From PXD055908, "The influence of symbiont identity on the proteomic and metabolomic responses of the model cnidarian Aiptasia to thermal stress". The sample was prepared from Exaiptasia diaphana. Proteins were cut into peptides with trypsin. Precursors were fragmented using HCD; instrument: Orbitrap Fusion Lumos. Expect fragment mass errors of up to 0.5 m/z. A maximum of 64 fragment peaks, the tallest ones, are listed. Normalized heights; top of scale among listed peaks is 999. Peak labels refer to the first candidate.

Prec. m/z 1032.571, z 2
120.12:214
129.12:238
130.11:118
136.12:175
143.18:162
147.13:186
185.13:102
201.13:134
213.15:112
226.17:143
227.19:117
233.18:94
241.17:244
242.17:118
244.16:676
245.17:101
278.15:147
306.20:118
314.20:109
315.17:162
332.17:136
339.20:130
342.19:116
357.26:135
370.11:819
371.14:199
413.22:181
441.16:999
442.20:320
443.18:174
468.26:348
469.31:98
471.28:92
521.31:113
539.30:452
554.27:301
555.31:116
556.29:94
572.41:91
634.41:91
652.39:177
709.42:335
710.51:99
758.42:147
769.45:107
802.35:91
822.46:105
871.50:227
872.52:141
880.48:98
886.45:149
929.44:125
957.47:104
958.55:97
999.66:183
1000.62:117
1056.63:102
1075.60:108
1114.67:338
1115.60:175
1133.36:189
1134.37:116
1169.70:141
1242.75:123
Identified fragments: 147.13: y1 +K, 244.16: y2 +P, 357.26: y3 +I, 1114.67: y10, 1242.75: y11 +K, 339.20: b3 +(-17.03)-QIN, 468.26: b4 +E, 539.30: b5 +A, 652.39: b6 +L, 709.42: b7 +G, 822.46: b8 +I, 129.12: y1-18, 226.17: y2-18, 521.31: b5-18, 634.41: b6-18, 120.12: immonium F, 469.31: b4 iso1, 710.51: b7 iso1, 1115.60: y10 iso1
Leading candidate: (-17.03)-QINEALGIKPPFETSVIPK
Estimated confidence: 0.99
Also possible: none found
Modifications: cyclisation to pyroglutamate on the N-terminus; Calculated monoisotopic mass: 2063.1303 Da; Intensity explained: 35%; Cleavages seen: 10 of 18; Observed mass: 2063.127 Da; Residues whose order the peaks leave open: Q1-N3, P10-V16